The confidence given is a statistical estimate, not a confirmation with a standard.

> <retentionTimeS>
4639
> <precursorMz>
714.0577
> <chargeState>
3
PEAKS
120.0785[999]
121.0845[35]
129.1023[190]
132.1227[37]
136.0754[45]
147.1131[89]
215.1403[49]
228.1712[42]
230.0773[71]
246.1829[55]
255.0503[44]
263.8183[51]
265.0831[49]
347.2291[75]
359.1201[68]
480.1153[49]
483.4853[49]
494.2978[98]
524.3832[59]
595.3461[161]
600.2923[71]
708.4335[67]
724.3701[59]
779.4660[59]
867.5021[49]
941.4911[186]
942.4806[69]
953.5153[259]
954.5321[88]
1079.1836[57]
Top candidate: LKNDEILDFVSSALTFTVK
Confidence: confident
Modified residues: none; Molecular formula: C98H158N22O31; Precursor error: +2.3 ppm; Cleavages seen: 9 of 18; Source protein: Lipoprotein (TPE_0843, S6A875); Position in protein: 186-204; Order not fixed by the main ion series: L1-E5, I6-D8, F9-S12
Assigned peaks: 120.0785 Imm-F, 129.1023 y1-H2O, 147.1131 y1, 215.1403 int LT, 228.1712 y2-H2O, 230.0773 int ND, 246.1829 y2, 347.2291 y3, 359.1201 int NDE, 494.2978 y4, 595.3461 y5, 600.2923 b5, 708.4335 y6, 779.4660 y7, 941.4911 b8

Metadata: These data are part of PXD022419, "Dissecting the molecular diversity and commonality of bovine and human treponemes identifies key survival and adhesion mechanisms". Sample conditions: organism: Treponema pedis; material: cell pellet. The protease used was trypsin. What were the spectra measured on? Q Exactive.